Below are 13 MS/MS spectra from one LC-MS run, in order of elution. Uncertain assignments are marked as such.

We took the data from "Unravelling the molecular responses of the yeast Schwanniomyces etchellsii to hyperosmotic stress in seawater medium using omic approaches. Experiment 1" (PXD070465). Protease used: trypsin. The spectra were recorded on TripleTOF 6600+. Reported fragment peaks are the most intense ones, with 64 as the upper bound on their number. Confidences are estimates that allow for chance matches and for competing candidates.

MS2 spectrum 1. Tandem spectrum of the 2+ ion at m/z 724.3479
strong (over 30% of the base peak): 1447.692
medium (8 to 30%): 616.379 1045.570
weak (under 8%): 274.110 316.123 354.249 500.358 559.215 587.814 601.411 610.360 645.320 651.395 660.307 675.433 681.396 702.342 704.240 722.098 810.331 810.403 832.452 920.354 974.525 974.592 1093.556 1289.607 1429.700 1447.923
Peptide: ASDEAEDETPKKK
Assignment confidence: very likely, 90%
Molecular formula: C59H98N16O26 | Calculated mass: 1446.6838 Da | Explained intensity: 19% | Observed mass: 1446.681 Da | Order taken from the database: A1-S2, E6-E8, P10-K13
Interpreted peaks: 500.358 y4, 601.411 y5, 974.525 y8, 1045.570 y9, 587.814 y10^2, 1289.607 y11, 645.320 y11^2, 274.110 b3

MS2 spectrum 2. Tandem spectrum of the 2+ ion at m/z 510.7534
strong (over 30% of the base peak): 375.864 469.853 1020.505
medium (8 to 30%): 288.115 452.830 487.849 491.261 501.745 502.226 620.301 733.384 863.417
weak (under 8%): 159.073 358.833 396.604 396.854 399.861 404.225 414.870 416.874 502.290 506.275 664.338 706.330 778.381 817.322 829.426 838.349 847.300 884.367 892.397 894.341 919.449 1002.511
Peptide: TGELESTQR
Assignment confidence: near certain, 99%
Molecular formula: C40H69N13O18 | Calculated mass: 1019.4884 Da | Explained intensity: 21% | Observed mass: 1019.492 Da | Order taken from the database: G2-E3, T7-R9
Interpreted peaks: 404.225 y3, 491.261 y4, 620.301 y5, 733.384 y6, 919.449 y8, 501.745 parent-H2O^2

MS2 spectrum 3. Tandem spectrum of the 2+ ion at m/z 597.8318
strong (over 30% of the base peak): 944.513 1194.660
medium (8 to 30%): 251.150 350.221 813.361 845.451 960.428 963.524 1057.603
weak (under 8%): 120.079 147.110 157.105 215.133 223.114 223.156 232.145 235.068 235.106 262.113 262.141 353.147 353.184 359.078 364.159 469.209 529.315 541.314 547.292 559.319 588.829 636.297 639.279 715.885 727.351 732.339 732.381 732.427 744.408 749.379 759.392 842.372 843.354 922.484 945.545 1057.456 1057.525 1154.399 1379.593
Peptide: HLVTNAIVDGR
Assignment confidence: near certain, 99%
Molecular formula: C51H87N17O16 | Calculated mass: 1193.6517 Da | Explained intensity: 69% | Observed mass: 1193.649 Da | Order taken from the database: N5-A6, I7-D9, G10-R11
Interpreted peaks: 232.145 y2, 559.319 y5, 744.408 y7, 845.451 y8, 944.513 y9, 1057.603 y10, 251.150 b2, 350.221 b3, 963.524 b9, 541.314 y5-H2O, 547.292 b5-H2O, 223.156 a2, 588.829 parent-H2O^2, 1194.660 parent

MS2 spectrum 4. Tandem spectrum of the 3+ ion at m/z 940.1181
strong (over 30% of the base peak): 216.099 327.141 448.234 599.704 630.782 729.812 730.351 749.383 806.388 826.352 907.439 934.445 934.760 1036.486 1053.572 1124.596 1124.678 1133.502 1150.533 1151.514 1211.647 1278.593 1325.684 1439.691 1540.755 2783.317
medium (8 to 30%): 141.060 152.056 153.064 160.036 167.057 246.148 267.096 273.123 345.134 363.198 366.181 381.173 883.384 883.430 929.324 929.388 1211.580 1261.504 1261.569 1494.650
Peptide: LDDETRPLLASNNTQNETGATEDSVK
Assignment confidence: very likely, 90%
Molecular formula: C114H188N34O49 | Calculated mass: 2817.3264 Da | Explained intensity: 66% | Observed mass: 2817.332 Da | Order taken from the database: L1-R6, P7-L9, G19-E22, D23-K26
Interpreted peaks: 448.234 y4, 806.388 y8, 907.439 y9, 1036.486 y10, 1150.533 y11, 1278.593 y12, 883.384 y17^2, 730.351 b6, 1053.572 b9, 1124.596 b10, 1211.647 b11, 1325.684 b12, 1439.691 b13, 1540.755 b14, 366.181 y7-H2O^2, 1133.502 y11-NH3, 1261.569 y12-NH3, 630.782 y12-H2O^2, 883.430 b16-NH3^2, 934.445 parent-NH3^3, 216.099 NT internal

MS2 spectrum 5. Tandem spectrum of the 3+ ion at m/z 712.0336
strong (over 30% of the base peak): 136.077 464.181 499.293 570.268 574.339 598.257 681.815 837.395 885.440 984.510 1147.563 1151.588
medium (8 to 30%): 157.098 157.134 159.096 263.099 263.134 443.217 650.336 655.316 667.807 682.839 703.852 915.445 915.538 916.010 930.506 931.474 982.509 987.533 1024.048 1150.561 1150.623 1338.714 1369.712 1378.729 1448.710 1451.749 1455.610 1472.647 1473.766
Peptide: SWVRPC[Carbamidomethyl]VVYGGADIGTQIR
Assignment confidence: very likely, 90%
Molecular formula: C94H148N28O27S | Calculated mass: 2133.0789 Da | Explained intensity: 42% | Observed mass: 2133.079 Da | Order taken from the database: W2-V7, G11-I14, G15-R19
Interpreted peaks: 574.339 y5, 930.506 y9, 987.533 y10, 1024.048 y18^2, 885.440 b7, 443.217 b7^2, 984.510 b8, 1147.563 b9, 499.293 y4-H2O, 915.445 b17-NH3^2, 136.077 Imm-Y

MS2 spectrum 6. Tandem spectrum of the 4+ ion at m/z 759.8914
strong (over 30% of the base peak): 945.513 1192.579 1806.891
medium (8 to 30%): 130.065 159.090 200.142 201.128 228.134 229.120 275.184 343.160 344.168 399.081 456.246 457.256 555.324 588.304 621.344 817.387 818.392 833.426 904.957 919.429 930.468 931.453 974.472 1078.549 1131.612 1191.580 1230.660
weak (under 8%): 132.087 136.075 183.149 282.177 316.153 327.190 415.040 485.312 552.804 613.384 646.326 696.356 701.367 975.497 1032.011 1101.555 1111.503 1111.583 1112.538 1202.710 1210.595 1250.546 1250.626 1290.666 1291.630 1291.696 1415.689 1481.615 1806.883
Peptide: YRVTTPINWVPGDDVIVHPTVSNEEAK
Assignment confidence: toss-up, 60%
Observed mass: 3035.536 Da
Interpreted peaks: 974.472 y9, 1210.595 y11, 1806.891 y17, 621.344 b5, 945.513 b8, 1131.612 b9, 1230.660 b10, 1192.579 y11-H2O, 818.392 y15-NH3^2, 1250.626 y23-NH3^2, 701.367 b6-NH3, 904.957 b16-H2O^2, 228.134 IN internal, 136.075 Imm-Y, 159.090 Imm-W

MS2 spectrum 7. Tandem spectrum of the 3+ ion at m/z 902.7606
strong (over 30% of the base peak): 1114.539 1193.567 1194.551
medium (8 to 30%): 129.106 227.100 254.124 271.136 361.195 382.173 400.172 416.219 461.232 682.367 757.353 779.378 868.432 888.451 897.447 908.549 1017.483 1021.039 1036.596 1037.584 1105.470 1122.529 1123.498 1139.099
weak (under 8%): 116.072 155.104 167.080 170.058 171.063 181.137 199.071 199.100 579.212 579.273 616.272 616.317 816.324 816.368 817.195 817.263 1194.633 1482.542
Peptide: RGFGFVDLDDAPSSQPEPSDAEITR
Assignment confidence: very likely, 90%
Molecular formula: C116H176N32O43 | Calculated mass: 2705.2569 Da | Explained intensity: 44% | Observed mass: 2705.260 Da | Order taken from the database: R1-F3, G4-D7, L8-D10, P12-Q15, P18-R25
Interpreted peaks: 888.451 y8, 1017.483 y9, 1114.539 y10, 757.353 y14^2, 361.195 b3, 779.378 b7, 1122.529 b10, 1193.567 b11

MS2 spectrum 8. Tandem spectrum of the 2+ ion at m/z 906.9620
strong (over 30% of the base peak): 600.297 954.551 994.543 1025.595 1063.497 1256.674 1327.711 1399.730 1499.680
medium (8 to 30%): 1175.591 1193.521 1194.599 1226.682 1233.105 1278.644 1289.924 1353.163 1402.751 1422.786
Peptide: AADDIAAC[Carbamidomethyl]ANPIALDLAK
Assignment confidence: toss-up, 60%
Observed mass: 1811.909 Da
Interpreted peaks: 954.551 y9, 1025.595 y10, 1256.674 y12, 1327.711 y13, 1422.786 y14-H2O

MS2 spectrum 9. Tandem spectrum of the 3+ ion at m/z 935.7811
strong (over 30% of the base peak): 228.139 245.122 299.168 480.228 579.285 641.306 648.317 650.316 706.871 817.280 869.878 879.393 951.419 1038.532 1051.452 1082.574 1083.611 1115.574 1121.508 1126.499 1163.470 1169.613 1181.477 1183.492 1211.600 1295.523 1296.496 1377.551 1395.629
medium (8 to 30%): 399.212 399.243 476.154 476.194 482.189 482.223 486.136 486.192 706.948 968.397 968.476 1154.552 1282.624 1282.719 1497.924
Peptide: INAEAAALKAESIEVNDDDWAVDMSK
Assignment confidence: very likely, 90%
Molecular formula: C119H189N31O45S | Calculated mass: 2804.3175 Da | Explained intensity: 34% | Observed mass: 2804.321 Da | Order taken from the database: I1-A3, E4-E11, E14-V15, D19-W20, V22-K26
Interpreted peaks: 579.285 y5, 650.316 y6, 951.419 y8, 1181.477 y10, 1295.523 y11, 299.168 b3, 1082.574 b11, 1169.613 b12, 1282.719 b13, 1163.470 y10-H2O, 1377.551 y12-NH3, 482.223 b5-NH3, 1154.552 b22-H2O^2

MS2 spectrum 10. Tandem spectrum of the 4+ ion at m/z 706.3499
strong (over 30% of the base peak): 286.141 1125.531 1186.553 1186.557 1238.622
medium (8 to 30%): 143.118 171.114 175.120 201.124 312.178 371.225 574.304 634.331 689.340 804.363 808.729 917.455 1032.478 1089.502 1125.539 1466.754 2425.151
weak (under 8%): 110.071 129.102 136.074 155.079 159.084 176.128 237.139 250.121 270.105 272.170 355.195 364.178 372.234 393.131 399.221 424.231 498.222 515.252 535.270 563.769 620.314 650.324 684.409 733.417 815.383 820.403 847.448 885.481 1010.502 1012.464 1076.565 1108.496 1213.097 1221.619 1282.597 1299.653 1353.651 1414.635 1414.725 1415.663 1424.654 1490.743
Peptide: GLDIPNVSHVVNYDLPGDIDDYVHR
Assignment confidence: near certain, 99%
Molecular formula: C125H188N34O41 | Calculated mass: 2821.3671 Da | Explained intensity: 43% | Observed mass: 2821.370 Da | Order taken from the database: G1-L2, P5-D14, Y22-V23
Interpreted peaks: 175.120 y1, 312.178 y2, 574.304 y4, 689.340 y5, 804.363 y6, 917.455 y7, 1032.478 y8, 1089.502 y9, 1186.553 y10, 1299.653 y11, 650.324 y11^2, 808.729 y21^3, 171.114 b2, 286.141 b3, 399.221 b4, 1282.597 y11-NH3, 143.118 a2, 498.222 PGDID internal, 634.331 PNVSHV internal, 110.071 Imm-H, 136.074 Imm-Y

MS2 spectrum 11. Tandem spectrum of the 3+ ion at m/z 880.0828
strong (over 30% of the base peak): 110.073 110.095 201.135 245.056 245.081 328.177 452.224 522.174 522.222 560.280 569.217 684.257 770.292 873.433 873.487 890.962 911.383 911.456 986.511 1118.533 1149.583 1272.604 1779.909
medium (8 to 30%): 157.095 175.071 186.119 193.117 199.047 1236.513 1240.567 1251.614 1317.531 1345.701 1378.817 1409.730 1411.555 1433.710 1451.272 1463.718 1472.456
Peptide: ASDENDNLPSWFLYIAHNVNYR
Assignment confidence: very likely, 90%
Molecular formula: C119H168N32O37 | Calculated mass: 2637.2248 Da | Explained intensity: 29% | Observed mass: 2637.227 Da | Order taken from the database: A1-S2, D3-E4, N5-L8, P9-W11, F12-L13, A16-V19, N20-R22
Interpreted peaks: 452.224 y3, 873.433 y7, 986.511 y8, 1149.583 y9, 1409.730 y11, 1779.909 y14, 1118.533 y18^2, 1240.567 y20^2, 110.073 Imm-H

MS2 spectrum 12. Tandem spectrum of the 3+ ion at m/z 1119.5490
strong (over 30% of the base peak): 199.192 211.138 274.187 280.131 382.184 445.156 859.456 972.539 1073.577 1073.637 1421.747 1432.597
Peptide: EVDPLVYNMTTFEPGEISFNTIGGLTEQVR
Assignment confidence: toss-up, 60%
Observed mass: 3355.625 Da
Interpreted peaks: 274.187 y2, 859.456 y8, 972.539 y9, 1073.577 y10, 1421.747 y13

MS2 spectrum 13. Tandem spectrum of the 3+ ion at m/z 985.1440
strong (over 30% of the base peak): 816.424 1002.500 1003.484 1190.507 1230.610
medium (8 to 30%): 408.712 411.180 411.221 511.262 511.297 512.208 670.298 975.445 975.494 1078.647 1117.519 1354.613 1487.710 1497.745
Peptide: [Gln->pyro-Glu]-QAIDDDANQTGQILSGLLDWPQATNASK
Assignment confidence: toss-up, 60%
Observed mass: 2952.410 Da
Interpreted peaks: 816.424 y8, 408.712 y8^2, 1002.500 y9, 1117.519 y10, 1230.610 y11, 411.180 b4